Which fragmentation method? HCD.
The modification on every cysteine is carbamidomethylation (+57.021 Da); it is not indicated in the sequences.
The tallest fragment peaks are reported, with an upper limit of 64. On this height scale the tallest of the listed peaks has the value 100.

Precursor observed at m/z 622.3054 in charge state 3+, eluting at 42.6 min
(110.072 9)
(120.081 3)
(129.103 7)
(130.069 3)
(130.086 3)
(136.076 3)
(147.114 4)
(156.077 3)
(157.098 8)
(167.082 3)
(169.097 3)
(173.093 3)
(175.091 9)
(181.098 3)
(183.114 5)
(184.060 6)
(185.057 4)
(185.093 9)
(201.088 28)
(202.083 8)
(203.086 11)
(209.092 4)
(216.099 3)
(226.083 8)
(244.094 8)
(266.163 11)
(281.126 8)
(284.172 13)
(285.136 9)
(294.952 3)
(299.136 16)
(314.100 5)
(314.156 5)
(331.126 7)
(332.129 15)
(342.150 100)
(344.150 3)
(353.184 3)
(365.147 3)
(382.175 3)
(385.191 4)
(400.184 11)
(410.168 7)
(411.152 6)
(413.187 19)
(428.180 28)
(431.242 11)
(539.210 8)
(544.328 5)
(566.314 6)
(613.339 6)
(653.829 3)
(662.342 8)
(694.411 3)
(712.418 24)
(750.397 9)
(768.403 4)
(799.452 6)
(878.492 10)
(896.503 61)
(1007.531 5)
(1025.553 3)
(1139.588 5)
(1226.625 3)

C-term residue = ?
Lysine [K].

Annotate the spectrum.
| m/z | ion |
|---|---|
| 110.07 | imm H |
| 120.08 | imm F |
| 129.10 | y1-H2O |
| 130.09 | y1-NH3 |
| 147.11 | y1 |
| 157.10 | internal-PS-CO |
| 167.08 | internal-PS-H2O |
| 169.10 | internal-PA |
| 173.09 | internal-AE-CO |
| 175.09 | internal-MA-CO |
| 183.11 | a2 |
| 185.09 | internal-PS |
| 201.09 | internal-AE |
| 202.08 | internal-SN |
| 203.09 | internal-MA |
| 216.10 | internal-NE-CO |
| 226.08 | internal-NE-H2O |
| 244.09 | internal-NE |
| 266.16 | y2-H2O |
| 281.13 | internal-PSN-H2O |
| 284.17 | y2 |
| 285.14 | internal-FH |
| 299.14 | internal-PSN |
| 314.16 | a3 |
| 331.13 | internal-SNE |
| 332.13 | internal-MAE |
| 342.15 | b3 |
| 353.18 | internal-PSPA |
| 385.19 | a4 |
| 413.19 | b4 |
| 428.18 | internal-EPSN |
| 431.24 | y3 |
| 544.33 | y4 |
| 566.31 | internal-PALFH |
| 613.34 | internal-PSPALF |
| 653.83 | y12-NH3++ |
| 662.34 | y12++ |
| 712.42 | y6 |
| 799.45 | y7 |
| 878.49 | y8-H2O |
| 896.50 | y8 |
| 1007.53 | y9-H2O |
| 1025.55 | y9 |
| 1139.59 | y10 |
| 1226.63 | y11 |

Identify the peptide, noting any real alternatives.
[Gln->pyro-Glu]-QVMAEPSNEPSPALFHK (confidence 99%)

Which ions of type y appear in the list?
y1, y2, y3, y4, y6, y7, y8, y9, y10, y11 and y12.